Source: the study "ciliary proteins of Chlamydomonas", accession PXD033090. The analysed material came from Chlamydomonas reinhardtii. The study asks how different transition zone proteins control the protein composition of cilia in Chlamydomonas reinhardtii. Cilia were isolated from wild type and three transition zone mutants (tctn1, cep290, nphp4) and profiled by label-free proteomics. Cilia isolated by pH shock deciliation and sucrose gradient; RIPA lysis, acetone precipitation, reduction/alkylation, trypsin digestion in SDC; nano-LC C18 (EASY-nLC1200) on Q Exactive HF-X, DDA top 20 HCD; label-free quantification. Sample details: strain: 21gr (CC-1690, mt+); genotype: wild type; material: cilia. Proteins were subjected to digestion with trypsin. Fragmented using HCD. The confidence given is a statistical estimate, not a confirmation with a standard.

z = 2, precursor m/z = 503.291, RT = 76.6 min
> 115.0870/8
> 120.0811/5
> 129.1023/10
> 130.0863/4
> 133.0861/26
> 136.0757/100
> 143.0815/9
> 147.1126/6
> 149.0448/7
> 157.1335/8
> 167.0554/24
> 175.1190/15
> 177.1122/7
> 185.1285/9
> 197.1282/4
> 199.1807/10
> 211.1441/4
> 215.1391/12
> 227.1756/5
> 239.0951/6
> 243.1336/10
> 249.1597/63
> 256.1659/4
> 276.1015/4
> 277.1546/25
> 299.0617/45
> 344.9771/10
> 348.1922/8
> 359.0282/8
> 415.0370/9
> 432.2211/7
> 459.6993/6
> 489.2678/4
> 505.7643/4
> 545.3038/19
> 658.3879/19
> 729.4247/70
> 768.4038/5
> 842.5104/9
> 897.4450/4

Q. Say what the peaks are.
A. 175.1190 [y1], 432.2211 [y3], 545.3038 [y4], 658.3879 [y5], 729.4247 [y6], 842.5104 [y7], 277.1546 [b2], 348.1922 [b3], 249.1597 [a2], 157.1335 [internal LA-CO], 185.1285 [internal LA], 199.1807 [internal LL-CO], 227.1756 [internal LL], 136.0757 [imm(Y)]

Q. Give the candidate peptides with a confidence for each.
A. YLALLQER (99%)
Probably co-isolated: AALLELEAAHAAAEK [z=3] - 143.0815 [b2], 147.1126 [y1], 256.1659 [b3], 489.2678 [y5], 768.4038 [y8], 897.4450 [y9]